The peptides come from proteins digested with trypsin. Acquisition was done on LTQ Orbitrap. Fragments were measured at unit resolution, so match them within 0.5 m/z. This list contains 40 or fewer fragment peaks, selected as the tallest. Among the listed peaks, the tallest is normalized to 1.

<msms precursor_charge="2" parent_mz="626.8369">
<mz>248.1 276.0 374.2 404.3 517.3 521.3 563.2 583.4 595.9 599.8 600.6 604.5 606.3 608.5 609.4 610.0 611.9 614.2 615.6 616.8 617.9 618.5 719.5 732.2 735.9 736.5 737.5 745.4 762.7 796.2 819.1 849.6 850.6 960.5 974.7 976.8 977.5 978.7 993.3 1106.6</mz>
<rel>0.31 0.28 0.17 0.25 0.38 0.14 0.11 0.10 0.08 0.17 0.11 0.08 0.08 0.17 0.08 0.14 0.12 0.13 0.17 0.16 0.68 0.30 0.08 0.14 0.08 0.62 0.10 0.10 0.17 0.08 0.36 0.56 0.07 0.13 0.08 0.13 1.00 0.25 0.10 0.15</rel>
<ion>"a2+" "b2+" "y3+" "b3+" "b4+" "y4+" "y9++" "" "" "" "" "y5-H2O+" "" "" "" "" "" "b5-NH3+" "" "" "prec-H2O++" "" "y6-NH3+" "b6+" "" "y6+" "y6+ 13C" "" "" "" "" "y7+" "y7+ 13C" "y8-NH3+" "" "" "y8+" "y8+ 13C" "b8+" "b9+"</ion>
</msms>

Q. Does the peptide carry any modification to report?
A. Yes, as follows: carbamidomethylation on the N-terminus.

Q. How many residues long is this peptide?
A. Peptide length = 10 residues.

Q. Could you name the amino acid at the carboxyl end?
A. K, that is, lysine.

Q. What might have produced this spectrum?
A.
* (cam)-AFQINTFNLK: 0.85

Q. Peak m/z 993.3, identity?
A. m/z 993.3 is b8+: the first 8 residues (AFQINTFN), charge 1+.

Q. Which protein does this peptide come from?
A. Lysosome-associated membrane glycoprotein 2 (Lamp2, P17047), residues 347 to 356.

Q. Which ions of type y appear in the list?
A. y3, y4, y6, y7, y8 and y9.